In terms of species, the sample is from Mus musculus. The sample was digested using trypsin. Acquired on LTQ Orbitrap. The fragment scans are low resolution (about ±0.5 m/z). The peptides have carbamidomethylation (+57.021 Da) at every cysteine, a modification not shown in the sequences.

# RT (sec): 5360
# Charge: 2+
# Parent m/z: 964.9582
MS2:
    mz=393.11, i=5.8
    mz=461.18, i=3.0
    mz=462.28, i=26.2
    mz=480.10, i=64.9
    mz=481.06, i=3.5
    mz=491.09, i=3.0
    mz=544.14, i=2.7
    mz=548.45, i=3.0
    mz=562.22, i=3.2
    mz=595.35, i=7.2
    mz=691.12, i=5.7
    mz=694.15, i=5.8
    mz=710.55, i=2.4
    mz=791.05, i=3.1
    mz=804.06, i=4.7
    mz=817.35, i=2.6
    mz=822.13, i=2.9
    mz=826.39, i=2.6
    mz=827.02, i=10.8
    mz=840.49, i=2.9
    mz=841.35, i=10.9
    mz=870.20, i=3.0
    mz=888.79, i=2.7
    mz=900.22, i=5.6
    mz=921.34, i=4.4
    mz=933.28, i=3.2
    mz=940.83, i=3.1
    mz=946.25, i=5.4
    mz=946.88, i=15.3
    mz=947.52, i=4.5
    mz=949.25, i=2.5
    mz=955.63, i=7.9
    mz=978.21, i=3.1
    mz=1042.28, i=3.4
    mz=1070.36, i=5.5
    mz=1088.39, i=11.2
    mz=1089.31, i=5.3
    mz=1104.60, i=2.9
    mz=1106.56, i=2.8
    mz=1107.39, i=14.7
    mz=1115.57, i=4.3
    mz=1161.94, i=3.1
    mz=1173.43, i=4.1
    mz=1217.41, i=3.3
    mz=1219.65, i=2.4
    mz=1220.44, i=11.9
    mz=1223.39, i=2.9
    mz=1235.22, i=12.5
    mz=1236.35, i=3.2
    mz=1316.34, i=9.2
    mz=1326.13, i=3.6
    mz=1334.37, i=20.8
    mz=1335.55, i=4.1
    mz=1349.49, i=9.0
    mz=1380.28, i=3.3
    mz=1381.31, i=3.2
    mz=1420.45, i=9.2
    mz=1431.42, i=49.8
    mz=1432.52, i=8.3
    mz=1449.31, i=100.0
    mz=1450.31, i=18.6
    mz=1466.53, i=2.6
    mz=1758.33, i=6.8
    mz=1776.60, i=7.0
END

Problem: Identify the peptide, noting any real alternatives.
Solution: EFTMAEIEHFVDPTEK(+6)
Probability: 99%
Could also be: none

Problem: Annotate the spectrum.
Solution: y4-H2O at 462.28, y4 at 480.10, b4-H2O at 491.09, b5-H2O at 562.22, b6-H2O at 691.12, y6 at 694.15, b7-H2O at 804.06, b7 at 822.13, y14^2+ at 827.02, y7 at 841.35, b8-H2O at 933.28, y8 at 978.21, b9-H2O at 1070.36, b9 at 1088.39, y9 at 1107.39, b10-H2O at 1217.41, y10 at 1220.44, b10 at 1235.22, b10 13C at 1236.35, b11-H2O at 1316.34, b11 at 1334.37, b11 13C at 1335.55, y11 at 1349.49, y12 at 1420.45, b12-H2O at 1431.42, b12-H2O 13C at 1432.52, b12 at 1449.31, b12 13C at 1450.31, b15 at 1776.60